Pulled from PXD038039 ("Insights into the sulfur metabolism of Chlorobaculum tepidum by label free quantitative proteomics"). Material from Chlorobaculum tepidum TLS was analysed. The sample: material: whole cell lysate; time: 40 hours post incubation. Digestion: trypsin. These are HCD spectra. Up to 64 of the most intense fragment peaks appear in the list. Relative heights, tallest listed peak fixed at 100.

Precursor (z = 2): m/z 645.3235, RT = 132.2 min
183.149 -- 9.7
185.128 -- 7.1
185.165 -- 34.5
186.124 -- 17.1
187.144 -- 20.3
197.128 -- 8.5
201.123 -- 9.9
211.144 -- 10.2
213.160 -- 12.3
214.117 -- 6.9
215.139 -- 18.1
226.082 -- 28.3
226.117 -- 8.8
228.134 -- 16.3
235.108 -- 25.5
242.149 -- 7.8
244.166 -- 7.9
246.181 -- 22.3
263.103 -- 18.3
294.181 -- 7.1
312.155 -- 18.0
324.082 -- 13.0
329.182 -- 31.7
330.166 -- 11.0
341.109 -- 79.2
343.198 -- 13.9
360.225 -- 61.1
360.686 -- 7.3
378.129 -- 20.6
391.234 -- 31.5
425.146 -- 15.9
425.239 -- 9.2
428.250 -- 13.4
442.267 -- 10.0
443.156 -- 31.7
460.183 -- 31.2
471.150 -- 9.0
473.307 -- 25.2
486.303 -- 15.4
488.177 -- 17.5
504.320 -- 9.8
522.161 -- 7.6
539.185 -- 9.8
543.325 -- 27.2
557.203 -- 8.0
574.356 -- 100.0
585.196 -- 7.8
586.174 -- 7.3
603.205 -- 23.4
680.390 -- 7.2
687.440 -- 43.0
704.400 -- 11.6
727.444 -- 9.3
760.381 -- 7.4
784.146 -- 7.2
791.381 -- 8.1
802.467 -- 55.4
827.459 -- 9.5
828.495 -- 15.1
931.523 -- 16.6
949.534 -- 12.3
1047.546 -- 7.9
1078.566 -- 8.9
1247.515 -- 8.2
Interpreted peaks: 246.181 [y2 +VK] | 360.225 [y3 +N] | 473.307 [y4 +I] | 574.356 [y5 +T] | 687.440 [y6 +I] | 802.467 [y7 +D] | 949.534 [y8 +F] | 226.082 [b2 +(pyro)-QN] | 341.109 [b3 +D] | 488.177 [b4 +F] | 603.205 [b5 +D] | 343.198 [y3-NH3] | 931.523 [y8-H2O] | 324.082 [b3-NH3] | 471.150 [b4-NH3] | 585.196 [b5-H2O] | 586.174 [b5-NH3] | 460.183 [a4] | 186.124 [int. NV-CO] | 187.144 [int. IT-CO] | 197.128 [int. IT-H2O] | 214.117 [int. NV] | 215.139 [int. IT] | 228.134 [int. IN] | 235.108 [int. DF-CO] | 263.103 [int. DF] | 312.155 [int. DIT-H2O] | 329.182 [int. TIN] | 330.166 [int. DIT] | 378.129 [int. DFD] | 428.250 [int. TINV] | 442.267 [int. ITIN]
Interpretation: (pyro)-QNDFDITINVK
Match probability: 99%
Other candidates: none in contention
Modifications: cyclisation to pyroglutamate on the N-terminus; Chemical formula: C57H88N14O20; Error: +1.9 ppm; Matched intensity: 67%; From protein: Small ribosomal subunit protein uS9 (rpsI, Q8KBK5); Position in protein: 57-67; Protein's organism: Chlorobaculum tepidum
Further peaks fit a co-eluting peptide: LVM(ox)NIAELPFK [z=2] - 213.160 [b2] | 294.181 [y2] | 391.234 [y3] | 504.320 [y4] | 704.400 [y6] | 1078.566 [y9]